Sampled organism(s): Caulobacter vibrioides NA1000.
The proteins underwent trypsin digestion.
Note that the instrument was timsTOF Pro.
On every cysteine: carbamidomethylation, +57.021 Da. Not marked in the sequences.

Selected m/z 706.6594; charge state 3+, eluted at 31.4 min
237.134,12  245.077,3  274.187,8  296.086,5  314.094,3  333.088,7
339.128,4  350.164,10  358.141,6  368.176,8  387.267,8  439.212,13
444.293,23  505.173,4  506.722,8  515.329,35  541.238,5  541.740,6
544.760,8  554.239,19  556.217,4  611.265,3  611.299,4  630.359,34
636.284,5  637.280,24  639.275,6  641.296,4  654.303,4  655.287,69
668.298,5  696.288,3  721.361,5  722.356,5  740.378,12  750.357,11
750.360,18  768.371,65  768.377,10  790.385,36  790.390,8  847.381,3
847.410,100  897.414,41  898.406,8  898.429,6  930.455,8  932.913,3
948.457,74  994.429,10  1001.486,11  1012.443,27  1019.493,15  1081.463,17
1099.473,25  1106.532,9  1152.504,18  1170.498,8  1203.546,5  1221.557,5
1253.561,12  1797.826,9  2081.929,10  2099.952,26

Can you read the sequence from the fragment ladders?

Neutral precursor mass: 2116.956 Da, from m/z 706.6594 at charge 3+.

y fragments, read from the C-terminus, starting with one water and one proton (19.018):
y2 274.187: +255.169 = maybe R + V; order not shown
y3 387.267: +113.080 = L/I
y4 444.293: +57.026 = G
y5 515.329: +71.036 = A
y6 630.359: +115.030 = D
y7 790.390: +160.031 = C(+57.02)
y8 847.410: +57.020 = G
y9 948.457: +101.047 = T
y10 1019.493: +71.036 = A
y11 1106.532: +87.039 = S
y12 1221.557: +115.025 = D
What is left from the last y ion to MH+: 896.41 = a stretch that the mass alone does not identify

Here is the b series, read from the N-terminus and starting from a proton (1.007):
b2 237.134: +236.127 = maybe H + V; order not shown
b3 368.176: +131.042 = M
b4 439.212: +71.036 = A
b5 554.239: +115.027 = D
b6 655.287: +101.048 = T
b7 768.371: +113.084 = L/I
b8 897.414: +129.043 = E
b9 1012.443: +115.029 = D
b10 1099.473: +87.030 = S
b11 1170.498: +71.025 = A

Reading, N- to C-terminus: <gap 236.127>MADTLEDSATGCDAGL<gap 255.169> (unresolved stretches are given as masses). Any L could be I.

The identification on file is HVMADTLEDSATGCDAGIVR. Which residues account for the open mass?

HV accounts for the 236.127 gap (calc. 236.127).
VR accounts for the 255.169 gap (calc. 255.170).
Calculated mass 2116.952 Da; observed 2116.956 Da.

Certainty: 0.99
Matched peaks:
- 237.134: b2
- 245.077: int ED
- 274.187: y2
- 333.088: int GCD
- 350.164: b3-H2O
- 368.176: b3
- 387.267: y3
- 439.212: b4
- 444.293: y4
- 506.722: b9²⁺
- 515.329: y5
- 541.238: b10-H2O²⁺
- 544.760: y11-H2O²⁺
- 554.239: b5
- 630.359: y6
- 636.284: b12²⁺
- 637.280: b6-H2O
- 655.287: b6
- 740.378: a7
- 750.360: b7-H2O
- 768.371: b7
- 790.390: y7
- 847.410: y8
- 897.414: b8
- 930.455: y9-H2O
- 932.913: y18-NH3²⁺
- 948.457: y9
- 994.429: b9-H2O
- 1001.486: y10-H2O
- 1012.443: b9
- 1019.493: y10
- 1081.463: b10-H2O
- 1099.473: b10
- 1106.532: y11
- 1152.504: b11-H2O
- 1170.498: b11
- 1203.546: y12-H2O
- 1221.557: y12
- 1253.561: b12-H2O